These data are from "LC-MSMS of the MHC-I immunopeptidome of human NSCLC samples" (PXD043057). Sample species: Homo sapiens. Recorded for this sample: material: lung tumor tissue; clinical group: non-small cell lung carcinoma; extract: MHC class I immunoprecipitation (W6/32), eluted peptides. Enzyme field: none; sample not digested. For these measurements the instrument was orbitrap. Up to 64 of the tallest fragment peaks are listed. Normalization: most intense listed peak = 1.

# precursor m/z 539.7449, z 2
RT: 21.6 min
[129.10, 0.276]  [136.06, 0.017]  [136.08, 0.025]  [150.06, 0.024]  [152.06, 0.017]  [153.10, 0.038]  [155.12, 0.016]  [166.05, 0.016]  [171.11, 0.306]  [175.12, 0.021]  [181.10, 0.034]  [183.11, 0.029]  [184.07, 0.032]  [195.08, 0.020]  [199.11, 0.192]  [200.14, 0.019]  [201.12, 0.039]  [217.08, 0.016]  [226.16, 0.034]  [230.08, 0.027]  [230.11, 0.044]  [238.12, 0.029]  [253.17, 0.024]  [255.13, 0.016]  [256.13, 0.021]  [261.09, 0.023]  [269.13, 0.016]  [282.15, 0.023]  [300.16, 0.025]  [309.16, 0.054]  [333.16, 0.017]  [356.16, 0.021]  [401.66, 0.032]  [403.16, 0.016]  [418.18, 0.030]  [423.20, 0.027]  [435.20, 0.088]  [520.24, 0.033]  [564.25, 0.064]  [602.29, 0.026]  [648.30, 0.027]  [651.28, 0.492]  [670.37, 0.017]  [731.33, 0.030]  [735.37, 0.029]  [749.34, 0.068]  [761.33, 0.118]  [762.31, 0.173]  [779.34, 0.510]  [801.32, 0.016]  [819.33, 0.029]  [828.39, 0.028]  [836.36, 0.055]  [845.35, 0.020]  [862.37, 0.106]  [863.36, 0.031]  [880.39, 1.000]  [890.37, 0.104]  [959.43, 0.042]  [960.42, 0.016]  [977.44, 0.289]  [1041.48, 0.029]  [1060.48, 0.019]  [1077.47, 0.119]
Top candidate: TPTQSEREM (confidence 99%)
PTMs: none; Formula: C42H71N13O18S; Monoisotopic mass: 1077.4761 Da; Error: -0.8 ppm; Bonds covered: 7 of 8; Taxon: Homo sapiens; Observed mass: 1077.475 Da; Order taken from the database: R7-E8
Peak assignments: y7 (880.39) | y6 (779.34) | y5 (651.28) | a2 (171.11) | y8 (977.44) | b2 (199.11) | y6-NH3 (762.31) | y6-H2O (761.33) | y7-H2O (862.37) | y3 (435.20) | y4 (564.25) | internal TQ (230.11) | y8-H2O (959.43) | b2-H2O (181.10) | y7-NH3 (863.36) | y3-NH3 (418.18) | b3 (300.16) | y1 (150.06) | y2-H2O (261.09) | b3-H2O (282.15) | y8-NH3 (960.42) | internal SE (217.08)